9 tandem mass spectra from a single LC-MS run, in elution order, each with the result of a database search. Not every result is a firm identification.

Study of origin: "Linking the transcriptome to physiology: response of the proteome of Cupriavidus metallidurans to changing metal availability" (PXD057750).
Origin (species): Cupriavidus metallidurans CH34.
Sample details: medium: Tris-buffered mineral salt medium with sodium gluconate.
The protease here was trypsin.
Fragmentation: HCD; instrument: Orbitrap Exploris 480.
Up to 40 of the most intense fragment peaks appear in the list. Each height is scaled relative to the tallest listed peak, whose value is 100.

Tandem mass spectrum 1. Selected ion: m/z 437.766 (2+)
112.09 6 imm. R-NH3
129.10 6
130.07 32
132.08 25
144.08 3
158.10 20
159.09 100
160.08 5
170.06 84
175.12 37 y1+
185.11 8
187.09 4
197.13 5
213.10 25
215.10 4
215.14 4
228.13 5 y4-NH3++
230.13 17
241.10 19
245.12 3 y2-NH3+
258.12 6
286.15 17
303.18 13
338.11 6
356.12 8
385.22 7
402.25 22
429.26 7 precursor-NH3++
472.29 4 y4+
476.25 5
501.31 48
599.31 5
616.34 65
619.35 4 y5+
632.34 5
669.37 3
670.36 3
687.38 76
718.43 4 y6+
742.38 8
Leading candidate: RVFPLSR
Probability: 90%
Modifications: none; Elemental formula: C40H67N13O9; Theoretical neutral mass: 873.5185 Da; Intensity explained: 10%

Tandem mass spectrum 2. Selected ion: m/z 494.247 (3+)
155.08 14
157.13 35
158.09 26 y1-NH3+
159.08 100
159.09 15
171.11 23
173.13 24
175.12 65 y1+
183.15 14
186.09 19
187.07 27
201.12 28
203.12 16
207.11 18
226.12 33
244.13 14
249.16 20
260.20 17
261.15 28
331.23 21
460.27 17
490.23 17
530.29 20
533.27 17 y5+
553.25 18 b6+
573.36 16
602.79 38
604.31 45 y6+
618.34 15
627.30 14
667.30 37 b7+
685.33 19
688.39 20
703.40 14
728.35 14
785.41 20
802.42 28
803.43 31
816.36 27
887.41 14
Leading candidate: HMAAAANPLATEAGR
Probability: 90%
Modifications: none; Elemental formula: C61H101N21O20S; Theoretical neutral mass: 1479.7252 Da; Intensity explained: 21%

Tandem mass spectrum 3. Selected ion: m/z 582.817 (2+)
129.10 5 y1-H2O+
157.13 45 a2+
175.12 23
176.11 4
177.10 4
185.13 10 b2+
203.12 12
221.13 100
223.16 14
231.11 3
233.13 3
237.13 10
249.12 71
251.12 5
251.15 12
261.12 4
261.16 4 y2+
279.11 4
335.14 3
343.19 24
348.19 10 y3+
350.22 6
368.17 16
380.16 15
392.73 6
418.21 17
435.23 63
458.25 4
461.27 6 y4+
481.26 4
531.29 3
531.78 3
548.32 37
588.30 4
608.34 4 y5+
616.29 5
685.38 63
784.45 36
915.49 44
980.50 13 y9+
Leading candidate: AIGDSLFISNK
Probability: 90%
Modifications: none; Elemental formula: C52H85N13O17; Theoretical neutral mass: 1163.6186 Da; Intensity explained: 13%

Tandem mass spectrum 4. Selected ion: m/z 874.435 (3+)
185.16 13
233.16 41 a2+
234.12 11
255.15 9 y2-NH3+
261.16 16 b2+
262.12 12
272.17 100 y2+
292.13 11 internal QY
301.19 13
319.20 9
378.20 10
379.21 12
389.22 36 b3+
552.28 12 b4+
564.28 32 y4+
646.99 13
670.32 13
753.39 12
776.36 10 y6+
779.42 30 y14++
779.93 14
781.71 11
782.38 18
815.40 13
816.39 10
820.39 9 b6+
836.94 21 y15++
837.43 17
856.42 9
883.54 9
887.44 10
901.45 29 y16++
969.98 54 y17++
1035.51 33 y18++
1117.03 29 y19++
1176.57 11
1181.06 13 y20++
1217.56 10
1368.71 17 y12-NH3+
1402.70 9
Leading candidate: FIQYMHEDATALGVIRPDYEPR
Probability: 90%
Modifications: none; Elemental formula: C118H177N31O35S; Theoretical neutral mass: 2620.2744 Da; Intensity explained: 66%

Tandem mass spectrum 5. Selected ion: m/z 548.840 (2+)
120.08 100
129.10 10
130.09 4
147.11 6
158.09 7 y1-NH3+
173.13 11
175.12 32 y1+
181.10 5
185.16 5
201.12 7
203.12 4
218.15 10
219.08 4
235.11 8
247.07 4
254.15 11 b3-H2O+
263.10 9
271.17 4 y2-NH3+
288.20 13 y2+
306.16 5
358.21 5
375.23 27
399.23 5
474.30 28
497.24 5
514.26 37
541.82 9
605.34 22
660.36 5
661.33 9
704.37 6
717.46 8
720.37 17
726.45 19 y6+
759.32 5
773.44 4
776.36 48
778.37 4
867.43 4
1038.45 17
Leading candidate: GTIVPIIDLR
Probability: 90%
Modifications: none; Elemental formula: C50H89N13O14; Theoretical neutral mass: 1095.6652 Da; Intensity explained: 16%
Probably mixed in: RLEDFDFDMVSIR [z=3] - y3+ 375.23, b3+ 399.23, y4+ 474.30, b4+ 514.26, y5+ 605.34, b5+ 661.33, y6+ 720.37, b6+ 776.36, y7+ 867.43, b8+ 1038.45

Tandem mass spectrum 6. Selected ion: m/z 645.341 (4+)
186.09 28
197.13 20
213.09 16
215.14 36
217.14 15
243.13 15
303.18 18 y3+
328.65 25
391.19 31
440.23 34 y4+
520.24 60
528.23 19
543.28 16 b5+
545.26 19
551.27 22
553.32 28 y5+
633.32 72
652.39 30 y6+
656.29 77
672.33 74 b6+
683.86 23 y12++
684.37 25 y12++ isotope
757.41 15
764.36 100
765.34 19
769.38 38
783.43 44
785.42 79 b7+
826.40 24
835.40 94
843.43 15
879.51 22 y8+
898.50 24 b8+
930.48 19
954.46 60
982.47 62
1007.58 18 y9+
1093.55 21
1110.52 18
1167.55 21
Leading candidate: RGDTIELIAENPDFQNIVLHAGR
Probability: 99%
Modifications: none; Elemental formula: C112H180N34O36; Theoretical neutral mass: 2577.3299 Da; Intensity explained: 28%
Probably mixed in: HGFWQLGQFAMIESER [z=3] - y3+ 391.19, y4+ 520.24, b4+ 528.23, y5+ 633.32, b5+ 656.29, y6+ 764.36, b6+ 769.38, b7+ 826.40, y7+ 835.40, b8+ 954.46, y8+ 982.47, y9+ 1110.52, y10+ 1167.55

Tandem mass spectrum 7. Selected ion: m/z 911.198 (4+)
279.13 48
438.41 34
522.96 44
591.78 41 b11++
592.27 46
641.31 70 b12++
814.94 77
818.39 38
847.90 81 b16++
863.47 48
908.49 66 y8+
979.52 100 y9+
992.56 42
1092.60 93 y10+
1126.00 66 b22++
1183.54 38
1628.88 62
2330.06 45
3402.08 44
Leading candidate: RTEGEHAGTWGVIDANPASDADLWIAYSLLEAGR
Probability: 60%
Alternative assignments: something unlisted, probability 40%

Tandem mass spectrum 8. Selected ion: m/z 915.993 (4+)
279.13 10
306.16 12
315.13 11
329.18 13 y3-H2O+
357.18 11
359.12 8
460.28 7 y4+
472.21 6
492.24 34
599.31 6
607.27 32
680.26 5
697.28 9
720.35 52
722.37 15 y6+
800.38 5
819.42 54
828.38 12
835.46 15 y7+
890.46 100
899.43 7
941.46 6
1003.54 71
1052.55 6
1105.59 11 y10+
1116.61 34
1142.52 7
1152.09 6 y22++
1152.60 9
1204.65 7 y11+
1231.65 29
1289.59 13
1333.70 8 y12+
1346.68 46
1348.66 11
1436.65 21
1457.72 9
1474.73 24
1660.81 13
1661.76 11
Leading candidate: LKEIYATVQAQLAEAGVEADKVEVGNVLFDLEAK
Probability: 60%
Alternative assignments: something unlisted, probability 40%

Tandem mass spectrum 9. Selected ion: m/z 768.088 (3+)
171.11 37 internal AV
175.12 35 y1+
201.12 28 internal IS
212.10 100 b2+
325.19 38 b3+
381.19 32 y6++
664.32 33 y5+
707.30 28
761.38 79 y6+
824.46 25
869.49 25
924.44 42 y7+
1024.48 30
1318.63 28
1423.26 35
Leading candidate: NPLFISAVLPNIVYPPMFNR
Probability: 90%
Modifications: none; Elemental formula: C110H168N26O26S; Theoretical neutral mass: 2301.2344 Da; Intensity explained: 71%